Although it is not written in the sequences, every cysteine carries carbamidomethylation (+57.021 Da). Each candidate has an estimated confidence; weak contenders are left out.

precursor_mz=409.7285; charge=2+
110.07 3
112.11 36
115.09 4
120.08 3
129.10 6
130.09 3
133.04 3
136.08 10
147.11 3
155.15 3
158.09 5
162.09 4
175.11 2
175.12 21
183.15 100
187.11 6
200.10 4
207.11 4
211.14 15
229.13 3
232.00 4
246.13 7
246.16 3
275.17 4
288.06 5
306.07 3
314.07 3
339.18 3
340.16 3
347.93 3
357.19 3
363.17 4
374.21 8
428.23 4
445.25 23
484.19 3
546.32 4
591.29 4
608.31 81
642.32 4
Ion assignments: 175.12 is y1; 246.16 is y2; 608.31 is y5; 211.14 is b2; 158.09 is y1-NH3; 229.13 is y2-NH3; 357.19 is y3-NH3; 428.23 is y4-NH3; 591.29 is y5-NH3; 183.15 is a2; 200.10 is AQ internal; 363.17 is YAQ internal; 136.08 is immonium Y
Potential peptides:
#1 (+26.02)-ALYAQAR, very likely
Precursor mass error: -2.7 ppm
Share of listed intensity explained: 62%
Backbone bonds with an ion: 3 of 6
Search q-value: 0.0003
Protein match: Inter-alpha-trypsin inhibitor heavy chain H2 (ITIH2, P19823)
Protein positions: 140-146
Organism: Homo sapiens
Residues the ladder does not order: A1-L2, Y3-Q5

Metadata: Organism of origin: Homo sapiens. Recorded for this sample: strain: TC-71; material: extracellular vesicles from cell culture medium; health: Ewing sarcoma; medium: IMDM with 10% vesicle-depleted fetal bovine serum; time: 24 h conditioning; extract: RIPA lysate, tryptic digest. Protein digestion was performed with trypsin. For these measurements the instrument was Q Exactive.